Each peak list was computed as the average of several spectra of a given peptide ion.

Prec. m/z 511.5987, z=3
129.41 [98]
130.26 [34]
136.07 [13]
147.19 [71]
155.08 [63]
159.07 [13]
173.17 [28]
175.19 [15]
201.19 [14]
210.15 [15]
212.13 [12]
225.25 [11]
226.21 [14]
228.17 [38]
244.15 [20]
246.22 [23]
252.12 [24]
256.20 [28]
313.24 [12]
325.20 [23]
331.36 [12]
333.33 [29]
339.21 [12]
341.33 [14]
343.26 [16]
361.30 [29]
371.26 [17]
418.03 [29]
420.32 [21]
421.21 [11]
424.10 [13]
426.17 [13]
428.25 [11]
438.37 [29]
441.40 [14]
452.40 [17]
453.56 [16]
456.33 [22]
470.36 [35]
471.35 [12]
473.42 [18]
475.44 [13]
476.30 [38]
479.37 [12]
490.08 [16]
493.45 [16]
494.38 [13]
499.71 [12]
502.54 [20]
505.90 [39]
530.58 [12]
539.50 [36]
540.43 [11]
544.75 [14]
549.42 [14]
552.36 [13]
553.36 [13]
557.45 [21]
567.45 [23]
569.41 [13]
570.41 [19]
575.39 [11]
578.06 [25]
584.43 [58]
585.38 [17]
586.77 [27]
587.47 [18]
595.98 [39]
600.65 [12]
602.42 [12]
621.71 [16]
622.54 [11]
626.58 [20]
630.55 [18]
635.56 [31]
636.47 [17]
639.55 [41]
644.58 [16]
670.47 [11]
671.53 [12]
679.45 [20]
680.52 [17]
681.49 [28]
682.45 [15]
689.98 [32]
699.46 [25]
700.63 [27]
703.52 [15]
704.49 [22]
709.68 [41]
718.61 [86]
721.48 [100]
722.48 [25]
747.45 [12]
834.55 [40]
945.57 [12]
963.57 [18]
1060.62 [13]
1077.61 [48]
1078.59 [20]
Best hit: PGTSINEIHNHSVK
P(correct): 99%
Modifications: none
Molecular formula: C65H105N21O22
Calculated mass: 1531.7743 Da
Intensity explained: 48%
Order not fixed by the main ion series: none
Annotation:
- 147.19: y1
- 155.08: b2
- 228.17: a3
- 246.22: y2
- 256.20: b3
- 325.20: b4-H2O
- 333.33: y3
- 343.26: b4
- 418.03: y7²⁺
- 456.33: b5
- 470.36: y4
- 471.35: y4 iso1
- 475.44: b9²⁺
- 505.90: prec-H2O³⁺
- 539.50: y9²⁺
- 552.36: b6-H2O
- 553.36: b6-NH3
- 570.41: b6
- 584.43: y5
- 585.38: y5 iso1
- 595.98: y10²⁺
- 635.56: b12-H2O²⁺
- 639.55: y11²⁺
- 644.58: b12²⁺
- 689.98: y12²⁺
- 699.46: b7
- 718.61: y13²⁺
- 721.48: y6
- 722.48: y6 iso1
- 834.55: y7
- 963.57: y8
- 1077.61: y9
- 1078.59: y9 iso1

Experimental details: organism=Zea mays. Peptide fragmentation: HCD. Fragment tolerance: 0.5 m/z.